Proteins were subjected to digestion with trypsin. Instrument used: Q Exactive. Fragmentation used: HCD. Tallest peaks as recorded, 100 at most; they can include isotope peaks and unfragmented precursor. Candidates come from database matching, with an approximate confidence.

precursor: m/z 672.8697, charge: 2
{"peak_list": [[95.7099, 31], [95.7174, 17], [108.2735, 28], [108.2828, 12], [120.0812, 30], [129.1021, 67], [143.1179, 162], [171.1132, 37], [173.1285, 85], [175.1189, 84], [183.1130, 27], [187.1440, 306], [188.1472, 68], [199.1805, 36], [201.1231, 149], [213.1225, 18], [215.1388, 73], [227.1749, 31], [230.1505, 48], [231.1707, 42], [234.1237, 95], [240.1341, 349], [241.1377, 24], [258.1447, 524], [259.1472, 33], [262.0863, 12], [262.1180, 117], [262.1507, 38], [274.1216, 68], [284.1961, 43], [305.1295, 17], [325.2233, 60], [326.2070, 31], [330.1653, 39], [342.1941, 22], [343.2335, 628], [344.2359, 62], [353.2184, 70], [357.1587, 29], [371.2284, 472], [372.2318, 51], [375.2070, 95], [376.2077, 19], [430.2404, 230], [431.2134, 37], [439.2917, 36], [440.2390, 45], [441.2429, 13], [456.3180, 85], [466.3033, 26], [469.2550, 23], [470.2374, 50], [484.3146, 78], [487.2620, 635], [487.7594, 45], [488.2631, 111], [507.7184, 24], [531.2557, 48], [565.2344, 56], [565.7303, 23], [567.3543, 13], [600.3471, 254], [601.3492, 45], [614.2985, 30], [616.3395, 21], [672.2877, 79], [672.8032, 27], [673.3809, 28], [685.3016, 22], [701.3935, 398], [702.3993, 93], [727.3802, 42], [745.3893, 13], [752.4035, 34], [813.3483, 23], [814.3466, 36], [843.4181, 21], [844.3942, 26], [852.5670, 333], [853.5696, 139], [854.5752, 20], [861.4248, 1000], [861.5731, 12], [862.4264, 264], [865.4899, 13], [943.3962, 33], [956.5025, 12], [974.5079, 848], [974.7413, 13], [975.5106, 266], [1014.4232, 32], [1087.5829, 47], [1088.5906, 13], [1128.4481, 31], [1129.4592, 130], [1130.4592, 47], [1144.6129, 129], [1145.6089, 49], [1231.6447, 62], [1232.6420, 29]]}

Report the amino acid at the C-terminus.
Arginine, i.e. R.

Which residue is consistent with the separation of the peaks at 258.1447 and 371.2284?
The observed gap, 113.0837, agrees with the residue mass of leucine or isoleucine (L/I), 113.0841.

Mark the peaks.
861.4248: y8
974.5079: y9
487.2620: y5
343.2335: a4
258.1447: b3
371.2284: b4
701.3935: y7
240.1341: b3-H2O
187.1440: internal TI-CO
975.5106: y9 iso1
862.4264: y8 iso1
600.3471: y6
430.2404: y4
143.1179: internal GI-CO
201.1231: b2
1144.6129: y11
488.2631: y5 iso1
702.3993: y7 iso1
456.3180: a5
173.1285: a2
175.1189: y1
484.3146: b5
215.1388: internal TI
353.2184: b4-H2O
188.1472: internal TI-CO iso1
274.1216: internal IC(cam)
344.2359: a4 iso1
1231.6447: y12
372.2318: b4 iso1
470.2374: y5-NH3
1145.6089: y11 iso1
230.1505: a3
1087.5829: y10
601.3492: y6 iso1
284.1961: internal GII
727.3802: b7-H2O
262.1507: y2
431.2134: y8^2
171.1132: internal GI
199.1805: internal II-CO
259.1472: b3 iso1
227.1749: internal II
1232.6420: y12 iso1
183.1130: b2-H2O
844.3942: y8-NH3
466.3033: b5-H2O
241.1377: b3-H2O iso1
469.2550: y5-H2O
342.1941: y7-H2O^2
843.4181: y8-H2O
745.3893: b7
1088.5906: y10 iso1
262.0863: internal C(cam)T
956.5025: y9-H2O

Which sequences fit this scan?
LSGIIC(cam)TIGPASR
Confidence: very high, 99%

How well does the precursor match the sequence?
Referenced to the computed m/z of 672.8688, the error is +1.3 ppm.

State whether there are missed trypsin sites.
No.

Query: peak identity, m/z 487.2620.
The annotation at m/z 487.2620 is y5, which stands for the last 5 residues (GPASR), charge 1+.

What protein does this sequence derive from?
Pyruvate kinase (PSYICH_LOCUS8214, A0A9P0GF63), residues 98 to 110.